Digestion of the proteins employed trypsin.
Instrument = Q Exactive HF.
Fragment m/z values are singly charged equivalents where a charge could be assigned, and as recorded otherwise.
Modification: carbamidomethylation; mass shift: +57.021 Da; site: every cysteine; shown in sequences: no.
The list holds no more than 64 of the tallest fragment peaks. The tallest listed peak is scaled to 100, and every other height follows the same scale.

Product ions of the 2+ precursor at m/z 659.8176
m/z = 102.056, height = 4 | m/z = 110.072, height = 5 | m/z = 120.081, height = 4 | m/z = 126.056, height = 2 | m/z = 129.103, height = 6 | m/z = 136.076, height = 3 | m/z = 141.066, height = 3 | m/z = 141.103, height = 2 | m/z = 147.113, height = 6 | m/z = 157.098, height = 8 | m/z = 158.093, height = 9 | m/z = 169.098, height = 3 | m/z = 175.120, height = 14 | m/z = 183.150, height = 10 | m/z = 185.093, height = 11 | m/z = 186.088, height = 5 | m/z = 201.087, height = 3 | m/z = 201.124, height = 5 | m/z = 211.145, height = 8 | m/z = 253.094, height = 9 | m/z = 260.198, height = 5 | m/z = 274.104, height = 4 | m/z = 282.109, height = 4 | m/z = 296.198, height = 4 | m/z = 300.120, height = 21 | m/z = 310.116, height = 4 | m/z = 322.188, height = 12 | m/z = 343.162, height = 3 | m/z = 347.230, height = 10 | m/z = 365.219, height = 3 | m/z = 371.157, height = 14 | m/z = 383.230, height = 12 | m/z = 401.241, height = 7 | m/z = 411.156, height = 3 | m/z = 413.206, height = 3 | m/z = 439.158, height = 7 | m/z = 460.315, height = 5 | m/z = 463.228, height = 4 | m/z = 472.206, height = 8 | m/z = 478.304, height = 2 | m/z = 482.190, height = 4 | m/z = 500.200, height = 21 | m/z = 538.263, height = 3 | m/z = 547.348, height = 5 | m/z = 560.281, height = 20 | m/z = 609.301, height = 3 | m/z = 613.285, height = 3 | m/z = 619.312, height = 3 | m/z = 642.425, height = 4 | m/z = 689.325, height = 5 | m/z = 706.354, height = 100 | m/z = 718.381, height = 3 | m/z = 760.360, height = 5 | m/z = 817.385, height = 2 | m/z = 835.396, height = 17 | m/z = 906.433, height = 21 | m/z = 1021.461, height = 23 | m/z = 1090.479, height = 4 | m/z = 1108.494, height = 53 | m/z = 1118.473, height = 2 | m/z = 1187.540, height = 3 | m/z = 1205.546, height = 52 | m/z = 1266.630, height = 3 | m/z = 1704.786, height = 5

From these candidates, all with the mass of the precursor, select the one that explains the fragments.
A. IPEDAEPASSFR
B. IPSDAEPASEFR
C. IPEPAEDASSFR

Answer: B

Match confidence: 0.99
Peak annotations: 706.354: y6; 1108.494: y10; 1205.546: y11; 1021.461: y9; 500.200: internal-PSDAE; 906.433: y8; 300.120: internal-PSD; 835.396: y7; 371.157: internal-PSDA; 175.120: y1; 322.188: y2; 185.093: internal-PS; 183.150: a2; 158.093: y1-NH3; 211.145: b2; 157.098: internal-PS-CO; 689.325: y6-NH3; 282.109: internal-PSD-H2O; 1090.479: y10-H2O; 102.056: imm. E; 274.104: internal-SDA; 120.081: imm. F; 1187.540: y11-H2O; 169.098: internal-PA; 201.087: internal-AE; 613.285: b6; 413.206: b4; 609.301: y5; 538.263: y4; 817.385: y7-H2O; 141.103: internal-PA-CO